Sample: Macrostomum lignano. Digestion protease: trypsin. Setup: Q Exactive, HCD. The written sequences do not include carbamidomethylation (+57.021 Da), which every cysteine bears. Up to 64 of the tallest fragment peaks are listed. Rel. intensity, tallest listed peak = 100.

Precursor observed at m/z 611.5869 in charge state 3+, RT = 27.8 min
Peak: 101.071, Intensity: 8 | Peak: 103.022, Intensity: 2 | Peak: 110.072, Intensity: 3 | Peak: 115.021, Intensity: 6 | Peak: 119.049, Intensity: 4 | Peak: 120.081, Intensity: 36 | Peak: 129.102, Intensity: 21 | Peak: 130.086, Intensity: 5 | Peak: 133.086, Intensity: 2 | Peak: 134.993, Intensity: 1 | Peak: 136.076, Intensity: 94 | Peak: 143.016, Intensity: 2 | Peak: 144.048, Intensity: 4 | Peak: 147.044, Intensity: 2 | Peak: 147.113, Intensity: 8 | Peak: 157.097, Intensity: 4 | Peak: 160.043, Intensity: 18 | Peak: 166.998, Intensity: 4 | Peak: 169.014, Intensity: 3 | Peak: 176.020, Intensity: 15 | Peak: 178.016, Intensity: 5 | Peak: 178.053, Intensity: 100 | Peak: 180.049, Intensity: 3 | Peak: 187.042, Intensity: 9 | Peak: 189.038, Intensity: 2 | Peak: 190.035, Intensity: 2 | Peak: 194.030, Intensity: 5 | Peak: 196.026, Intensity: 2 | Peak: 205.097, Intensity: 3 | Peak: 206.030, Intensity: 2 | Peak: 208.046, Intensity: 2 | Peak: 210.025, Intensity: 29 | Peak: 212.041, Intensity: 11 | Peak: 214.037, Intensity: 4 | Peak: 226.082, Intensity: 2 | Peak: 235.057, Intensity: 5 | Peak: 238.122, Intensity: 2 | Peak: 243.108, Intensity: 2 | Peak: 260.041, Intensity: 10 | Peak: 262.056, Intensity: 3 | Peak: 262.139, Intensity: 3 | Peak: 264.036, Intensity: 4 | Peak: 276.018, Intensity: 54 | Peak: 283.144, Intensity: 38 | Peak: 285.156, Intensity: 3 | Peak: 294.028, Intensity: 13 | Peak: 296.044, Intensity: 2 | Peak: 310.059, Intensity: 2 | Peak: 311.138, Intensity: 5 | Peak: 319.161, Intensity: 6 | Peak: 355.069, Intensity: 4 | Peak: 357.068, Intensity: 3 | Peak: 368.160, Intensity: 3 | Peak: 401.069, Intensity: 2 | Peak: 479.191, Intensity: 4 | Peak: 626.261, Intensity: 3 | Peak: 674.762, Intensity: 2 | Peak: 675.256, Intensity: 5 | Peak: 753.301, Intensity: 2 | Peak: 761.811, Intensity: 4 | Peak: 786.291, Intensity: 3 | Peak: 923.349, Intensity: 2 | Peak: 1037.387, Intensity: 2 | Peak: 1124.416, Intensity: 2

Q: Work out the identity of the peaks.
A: 147.113 = y1 +K | 262.139 = y2 +D | 319.161 = y3 +G | 479.191 = y4 +C | 626.261 = y5 +F | 786.291 = y6 +C | 923.349 = y7 +H | 1037.387 = y8 +N | 1124.416 = y9 +S | 761.811 = y13^2 | 311.138 = b2 +YF | 368.160 = b3 +G | 129.102 = y1-H2O | 130.086 = y1-NH3 | 674.762 = y11-H2O^2 | 675.256 = y11-NH3^2 | 753.301 = y13-NH3^2 | 283.144 = a2 | 285.156 = internal GVQ | 101.071 = imm. Q | 110.072 = imm. H | 120.081 = imm. F | 136.076 = imm. Y

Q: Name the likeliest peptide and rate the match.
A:
1. YFGVQNSNHCFCGDK (99%)

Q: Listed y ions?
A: y1, y2, y3, y4, y5, y6, y7, y8, y9 and y13.